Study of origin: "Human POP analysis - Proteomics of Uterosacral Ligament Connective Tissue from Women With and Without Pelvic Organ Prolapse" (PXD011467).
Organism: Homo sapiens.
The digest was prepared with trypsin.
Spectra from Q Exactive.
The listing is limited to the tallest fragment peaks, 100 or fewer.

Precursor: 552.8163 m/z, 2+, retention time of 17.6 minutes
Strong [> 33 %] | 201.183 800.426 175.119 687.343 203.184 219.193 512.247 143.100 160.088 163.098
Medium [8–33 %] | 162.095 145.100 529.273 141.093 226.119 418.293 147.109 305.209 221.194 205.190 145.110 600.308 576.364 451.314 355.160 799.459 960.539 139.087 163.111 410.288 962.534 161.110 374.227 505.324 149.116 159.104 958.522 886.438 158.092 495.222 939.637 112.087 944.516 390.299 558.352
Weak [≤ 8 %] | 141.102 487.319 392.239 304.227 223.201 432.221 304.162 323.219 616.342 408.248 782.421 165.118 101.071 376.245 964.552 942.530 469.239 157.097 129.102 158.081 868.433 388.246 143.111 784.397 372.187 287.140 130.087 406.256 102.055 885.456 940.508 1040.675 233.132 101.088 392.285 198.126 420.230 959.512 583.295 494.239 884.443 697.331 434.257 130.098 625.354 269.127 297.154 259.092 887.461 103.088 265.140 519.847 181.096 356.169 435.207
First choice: (itraq8)-ISAPQER
Certainty: firm
Next best: -
Modifications: an iTRAQ 8-plex tag on the N-terminus
Mass error: -5.5 ppm
Intensity explained: 27%
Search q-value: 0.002
Observed mass: 1103.618 Da
Stretches of unproven order: none
Peak identities: 101.07 Imm-Q, 102.06 Imm-E, 112.09 Imm-R-NH3, 158.09 y1-NH3, 175.12 y1, 265.14 y4(2+), 297.15 internal APQ, 304.16 y2, 355.16 internal PQE, 390.30 a1, 418.29 b1, 432.22 y3, 487.32 b2-H2O, 505.32 b2, 512.25 y4-NH3, 529.27 y4, 558.35 b3-H2O, 576.36 b3, 600.31 y5, 687.34 y6